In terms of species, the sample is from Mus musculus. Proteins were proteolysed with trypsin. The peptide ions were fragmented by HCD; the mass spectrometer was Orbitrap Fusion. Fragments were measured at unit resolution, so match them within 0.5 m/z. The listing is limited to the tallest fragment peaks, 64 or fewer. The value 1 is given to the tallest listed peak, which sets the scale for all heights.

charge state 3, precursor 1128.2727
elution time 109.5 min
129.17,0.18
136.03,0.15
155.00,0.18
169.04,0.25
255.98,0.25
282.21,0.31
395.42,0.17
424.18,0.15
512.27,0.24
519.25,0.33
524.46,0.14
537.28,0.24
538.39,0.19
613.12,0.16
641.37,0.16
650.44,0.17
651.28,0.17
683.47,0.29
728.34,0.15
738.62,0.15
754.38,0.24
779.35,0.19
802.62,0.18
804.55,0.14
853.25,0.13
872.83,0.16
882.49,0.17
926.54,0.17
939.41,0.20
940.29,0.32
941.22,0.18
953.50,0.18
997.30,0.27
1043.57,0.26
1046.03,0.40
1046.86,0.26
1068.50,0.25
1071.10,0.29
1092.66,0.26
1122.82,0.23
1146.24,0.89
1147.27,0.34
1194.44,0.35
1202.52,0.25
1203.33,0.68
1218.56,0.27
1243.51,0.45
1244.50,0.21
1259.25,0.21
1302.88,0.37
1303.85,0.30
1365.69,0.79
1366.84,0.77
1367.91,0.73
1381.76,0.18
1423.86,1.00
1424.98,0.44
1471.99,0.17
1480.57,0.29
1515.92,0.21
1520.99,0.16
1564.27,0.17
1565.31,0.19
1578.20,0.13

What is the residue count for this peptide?
It has 32 residues.

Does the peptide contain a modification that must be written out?
Modifications to report: none.

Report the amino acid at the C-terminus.
It is lysine (K).

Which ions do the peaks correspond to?
512.27: y(4); 641.37: y(5) +E; 754.38: y(6) +L; 853.25: y(7) +V; 997.30: y(9) +SG; 1068.50: y(10) +A; 1365.69: y(13) +PEA; 683.47: y(13)^2+; 1046.03: y(19)^2+; 1146.24: y(21)^2+ +SI; 1202.52: y(22)^2+ +I; 1259.25: y(23)^2+ +L; 1302.88: y(24)^2+ +S; 1423.86: y(26)^2+ +LE; 1480.57: y(27)^2+ +I; 1515.92: y(28)^2+ +A; 1564.27: y(29)^2+ +P; 1043.57: y(29)^3+; 155.00: b(2) +GP; 255.98: b(3) +T; 424.18: b(5) +PA; 537.28: b(6) +I; 650.44: b(7) +L; 779.35: b(8) +E; 1092.66: b(11) +SLI; 1520.99: b(15); 1122.82: b(21)^2+; 519.25: b(6)-H2O; 136.03: Y immonium; 1366.84: y(13) 13C

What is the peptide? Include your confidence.
GPTPAILESLISINNKLQQPEAASGVLEYAMK - confident, 99%

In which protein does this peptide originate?
Serine/threonine-protein kinase mTOR (Mtor, Q9JLN9), residues 1407 to 1438.

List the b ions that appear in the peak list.
b2, b3, b5, b6, b7, b8, b11, b15 and b21.

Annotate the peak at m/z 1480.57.
m/z 1480.57 corresponds to y(27)^2+, i.e. the last 27 residues (ILESLISINNKLQQPEAASGVLEYAMK), charge 2+.

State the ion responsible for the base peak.
The ion y(26)^2+ accounts for m/z 1423.86: the last 26 residues (LESLISINNKLQQPEAASGVLEYAMK), charge 2+.